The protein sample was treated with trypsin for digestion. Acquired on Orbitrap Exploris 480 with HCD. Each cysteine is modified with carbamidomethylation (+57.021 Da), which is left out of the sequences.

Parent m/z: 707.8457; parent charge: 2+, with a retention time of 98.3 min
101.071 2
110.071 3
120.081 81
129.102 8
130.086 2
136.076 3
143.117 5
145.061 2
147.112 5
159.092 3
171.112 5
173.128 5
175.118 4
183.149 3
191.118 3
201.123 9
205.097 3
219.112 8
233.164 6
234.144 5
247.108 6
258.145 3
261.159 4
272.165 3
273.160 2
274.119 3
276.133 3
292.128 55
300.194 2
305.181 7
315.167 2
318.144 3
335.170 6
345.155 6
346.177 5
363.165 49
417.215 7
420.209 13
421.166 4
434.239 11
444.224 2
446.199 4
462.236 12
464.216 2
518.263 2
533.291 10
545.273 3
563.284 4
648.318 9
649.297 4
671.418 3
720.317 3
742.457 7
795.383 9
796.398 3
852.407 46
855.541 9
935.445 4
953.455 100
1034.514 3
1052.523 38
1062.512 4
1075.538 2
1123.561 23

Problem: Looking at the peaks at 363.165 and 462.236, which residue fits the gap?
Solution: Gap of 99.071 observed, consistent with residue mass 99.068 for valine (V).

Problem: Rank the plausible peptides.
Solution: {"SGFAVTGFDIDASK": "near certain"}

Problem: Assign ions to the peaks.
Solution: F immonium 120.081, y1-H2O 129.102, y1-NH3 130.086, AV-CO internal 143.117, b2 145.061, y1 147.112, AV internal 171.112, VT-CO internal 173.128, FA-CO internal 191.118, VT internal 201.123, GF internal 205.097, FA internal 219.112, y2 234.144, VTG internal 258.145, b3-H2O 274.119, GFA internal 276.133, b3 292.128, y3 305.181, a4 335.170, b4-H2O 345.155, b4 363.165, y4 420.209, a5 434.239, b5-H2O 444.224, b5 462.236, y5 533.291, b6-H2O 545.273, b6 563.284, y6 648.318, y7 795.383, y8 852.407, y9-H2O 935.445, y9 953.455, y10-H2O 1034.514, y10 1052.523, y11 1123.561